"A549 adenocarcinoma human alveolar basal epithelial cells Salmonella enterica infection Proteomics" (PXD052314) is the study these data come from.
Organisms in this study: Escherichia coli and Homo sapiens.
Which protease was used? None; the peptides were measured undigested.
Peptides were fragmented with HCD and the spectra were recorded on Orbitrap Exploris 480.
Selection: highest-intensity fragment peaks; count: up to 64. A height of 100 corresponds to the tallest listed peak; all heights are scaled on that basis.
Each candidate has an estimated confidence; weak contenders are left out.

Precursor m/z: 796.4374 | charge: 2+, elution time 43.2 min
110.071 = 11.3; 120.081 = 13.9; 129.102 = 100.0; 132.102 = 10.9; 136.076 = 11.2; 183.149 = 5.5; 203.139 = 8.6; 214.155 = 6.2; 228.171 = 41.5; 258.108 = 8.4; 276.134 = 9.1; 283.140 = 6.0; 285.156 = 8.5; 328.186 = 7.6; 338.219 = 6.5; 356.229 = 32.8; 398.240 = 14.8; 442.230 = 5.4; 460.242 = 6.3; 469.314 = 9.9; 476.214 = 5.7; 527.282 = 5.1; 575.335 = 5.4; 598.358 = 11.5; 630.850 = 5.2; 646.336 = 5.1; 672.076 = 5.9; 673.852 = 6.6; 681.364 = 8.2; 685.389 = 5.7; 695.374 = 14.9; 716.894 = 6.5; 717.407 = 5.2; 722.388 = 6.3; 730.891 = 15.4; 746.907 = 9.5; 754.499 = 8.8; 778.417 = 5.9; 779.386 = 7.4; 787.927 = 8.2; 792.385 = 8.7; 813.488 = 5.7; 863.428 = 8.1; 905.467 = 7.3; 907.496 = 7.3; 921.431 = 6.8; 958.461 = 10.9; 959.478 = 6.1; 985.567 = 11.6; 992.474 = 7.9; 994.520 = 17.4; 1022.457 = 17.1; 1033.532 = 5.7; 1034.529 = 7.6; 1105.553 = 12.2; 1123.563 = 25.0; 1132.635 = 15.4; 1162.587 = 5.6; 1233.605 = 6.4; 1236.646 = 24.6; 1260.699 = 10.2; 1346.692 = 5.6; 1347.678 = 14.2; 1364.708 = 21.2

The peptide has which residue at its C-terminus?
L/I, that is, leucine or isoleucine.

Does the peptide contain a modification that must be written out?
No.

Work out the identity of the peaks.
132.102 = y(1); 203.139 = y(2); 460.242 = y(4); 907.496 = y(8); 994.520 = y(9); 1123.563 = y(10); 1236.646 = y(11); 1364.708 = y(12); 746.907 = y(13)²⁺; 228.171 = b(2); 356.229 = b(3); 469.314 = b(4); 598.358 = b(5); 685.389 = b(6); 813.488 = b(7); 985.567 = b(9); 1132.635 = b(10); 1260.699 = b(11); 630.850 = b(11)²⁺; 695.374 = b(12)²⁺; 730.891 = b(13)²⁺; 442.230 = y(4)-H2O; 1105.553 = y(10)-H2O; 1346.692 = y(12)-H2O; 1347.678 = y(12)-NH3; 673.852 = y(12)-H2O²⁺; 338.219 = b(3)-H2O; 398.240 = b(7)-H2O²⁺; 787.927 = parent-NH3²⁺; 258.108 = int. QE; 276.134 = int. FQ; 476.214 = int. AFQE; 120.081 = imm(F)

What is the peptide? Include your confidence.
{"VKQIESKTAFQEAL": "99%"}

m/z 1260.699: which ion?
The peak at m/z 1260.699 is assigned to b(11), which represents the first 11 residues (VKQIESKTAFQ), charge 1+.

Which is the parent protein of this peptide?
Thioredoxin (TXN, P10599, Homo sapiens), residues 2 to 15.

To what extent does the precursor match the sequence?
Error in ppm: -0.9 (calculated m/z 796.4381).